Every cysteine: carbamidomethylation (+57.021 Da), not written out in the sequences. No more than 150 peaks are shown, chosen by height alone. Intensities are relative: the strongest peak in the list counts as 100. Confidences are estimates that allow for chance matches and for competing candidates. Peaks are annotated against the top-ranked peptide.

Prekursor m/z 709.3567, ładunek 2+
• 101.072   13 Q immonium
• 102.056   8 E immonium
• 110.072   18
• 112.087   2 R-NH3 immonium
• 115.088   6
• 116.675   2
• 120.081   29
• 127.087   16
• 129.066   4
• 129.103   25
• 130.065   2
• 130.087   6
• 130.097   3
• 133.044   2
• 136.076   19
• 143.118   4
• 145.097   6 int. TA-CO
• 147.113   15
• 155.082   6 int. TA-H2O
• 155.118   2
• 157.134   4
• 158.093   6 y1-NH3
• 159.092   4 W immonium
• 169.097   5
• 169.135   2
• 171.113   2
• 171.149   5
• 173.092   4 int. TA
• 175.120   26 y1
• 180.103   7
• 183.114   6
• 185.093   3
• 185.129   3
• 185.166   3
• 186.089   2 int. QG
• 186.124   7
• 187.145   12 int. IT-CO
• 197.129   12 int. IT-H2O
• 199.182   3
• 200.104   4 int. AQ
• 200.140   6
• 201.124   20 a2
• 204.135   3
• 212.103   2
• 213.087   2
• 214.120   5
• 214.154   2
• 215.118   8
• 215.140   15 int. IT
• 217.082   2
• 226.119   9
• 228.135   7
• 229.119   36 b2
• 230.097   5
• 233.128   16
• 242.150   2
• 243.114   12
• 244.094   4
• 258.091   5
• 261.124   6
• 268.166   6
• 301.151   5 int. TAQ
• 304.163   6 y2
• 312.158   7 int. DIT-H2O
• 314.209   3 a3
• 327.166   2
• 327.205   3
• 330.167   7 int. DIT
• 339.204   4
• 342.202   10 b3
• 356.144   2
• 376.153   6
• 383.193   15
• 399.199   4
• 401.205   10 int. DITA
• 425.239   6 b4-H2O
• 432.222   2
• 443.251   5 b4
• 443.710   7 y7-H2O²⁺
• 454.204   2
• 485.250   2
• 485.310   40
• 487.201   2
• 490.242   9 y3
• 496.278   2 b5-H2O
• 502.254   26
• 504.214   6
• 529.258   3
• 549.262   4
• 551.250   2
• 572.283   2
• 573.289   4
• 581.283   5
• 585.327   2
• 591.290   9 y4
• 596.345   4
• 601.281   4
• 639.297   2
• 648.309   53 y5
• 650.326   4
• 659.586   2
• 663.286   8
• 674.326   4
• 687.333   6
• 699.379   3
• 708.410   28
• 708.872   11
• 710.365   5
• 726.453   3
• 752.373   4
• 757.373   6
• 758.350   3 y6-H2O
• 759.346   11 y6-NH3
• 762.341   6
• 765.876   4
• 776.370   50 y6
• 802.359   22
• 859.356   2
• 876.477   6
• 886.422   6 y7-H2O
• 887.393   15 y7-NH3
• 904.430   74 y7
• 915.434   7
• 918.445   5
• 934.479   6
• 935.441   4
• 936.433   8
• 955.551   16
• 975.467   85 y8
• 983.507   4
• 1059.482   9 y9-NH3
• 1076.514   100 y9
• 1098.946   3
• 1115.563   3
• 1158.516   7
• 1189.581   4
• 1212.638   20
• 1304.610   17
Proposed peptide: IDITAQQGTWER (0.99)
Modified residues: none; Monoisotopic mass: 1416.6997 Da; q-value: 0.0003; Order taken from the database: I1-D2

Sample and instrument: The specimen is from Enterobacter cloacae. Recorded for this sample: strain: ATCC 23355; material: cell lysate; extract: streptavidin enrichment of click-labelled proteins. Cleaved with trypsin. Instrument for these spectra: Q Exactive Plus. Fragment m/z values are singly charged equivalents where a charge could be assigned, and as recorded otherwise.